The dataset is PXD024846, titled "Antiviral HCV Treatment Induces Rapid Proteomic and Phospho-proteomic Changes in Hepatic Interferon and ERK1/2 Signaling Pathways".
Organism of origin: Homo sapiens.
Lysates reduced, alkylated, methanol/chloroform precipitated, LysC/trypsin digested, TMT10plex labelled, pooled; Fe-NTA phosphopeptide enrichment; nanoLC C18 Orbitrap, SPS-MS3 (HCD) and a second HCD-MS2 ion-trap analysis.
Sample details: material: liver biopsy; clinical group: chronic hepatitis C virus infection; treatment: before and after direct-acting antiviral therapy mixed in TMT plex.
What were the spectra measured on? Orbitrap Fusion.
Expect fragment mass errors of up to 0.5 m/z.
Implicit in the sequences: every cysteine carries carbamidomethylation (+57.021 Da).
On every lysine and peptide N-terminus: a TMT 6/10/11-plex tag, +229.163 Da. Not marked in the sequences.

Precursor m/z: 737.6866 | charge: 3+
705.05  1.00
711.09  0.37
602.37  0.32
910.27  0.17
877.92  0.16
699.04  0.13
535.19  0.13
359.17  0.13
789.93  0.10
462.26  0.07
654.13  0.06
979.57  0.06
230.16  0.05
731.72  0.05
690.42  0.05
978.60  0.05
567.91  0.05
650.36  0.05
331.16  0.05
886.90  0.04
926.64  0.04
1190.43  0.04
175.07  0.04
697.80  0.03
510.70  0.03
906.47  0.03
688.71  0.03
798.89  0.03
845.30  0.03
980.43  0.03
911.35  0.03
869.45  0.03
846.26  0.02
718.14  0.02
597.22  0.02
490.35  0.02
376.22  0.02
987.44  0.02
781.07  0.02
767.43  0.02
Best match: EPPTIRPNS[Phospho]PYDLCSR (99%)
Modifications: phosphorylation on S9
Elemental formula: C89[13C]4H149N25[15N]O32PS
Calculated monoisotopic mass: 2210.0394 Da
Explained intensity: 69%
Protein's organism: Homo sapiens
Observed mass: 2210.038 Da
Order taken from the database: P2-T4, P7-N8, P10-Y11, L13-S15
Fragment matches:
705.05  1.00 [p-H3PO4+++]
711.09  0.37 [?]
602.37  0.32 [b9-H3PO4++]
910.27  0.17 [y7]
877.92  0.16 [y15-H3PO4++]
699.04  0.13 [?]
535.19  0.13 [y4]
359.17  0.13 [b1]
789.93  0.10 [b12-H3PO4++]
462.26  0.07 [b6++]
654.13  0.06 [b4]
979.57  0.06 [?]
230.16  0.05 [?]
731.72  0.05 [?]
690.42  0.05 [?]
978.60  0.05 [?]
567.91  0.05 [b8++]
650.36  0.05 [y5]
331.16  0.05 [a1]
886.90  0.04 [?]
926.64  0.04 [b14-H3PO4++]
1190.43  0.04 [y10-H3PO4]
175.07  0.04 [y1]
697.80  0.03 [?]
510.70  0.03 [?]
906.47  0.03 [b6-NH3]
688.71  0.03 [?]
798.89  0.03 [?]
845.30  0.03 [?]
980.43  0.03 [?]
911.35  0.03 [y7 iso1]
869.45  0.03 [y14-H2O++]
846.26  0.02 [?]
718.14  0.02 [?]
597.22  0.02 [?]
490.35  0.02 [y8-H3PO4++]
376.22  0.02 [?]
987.44  0.02 [?]
781.07  0.02 [y13-H3PO4++]
767.43  0.02 [b5]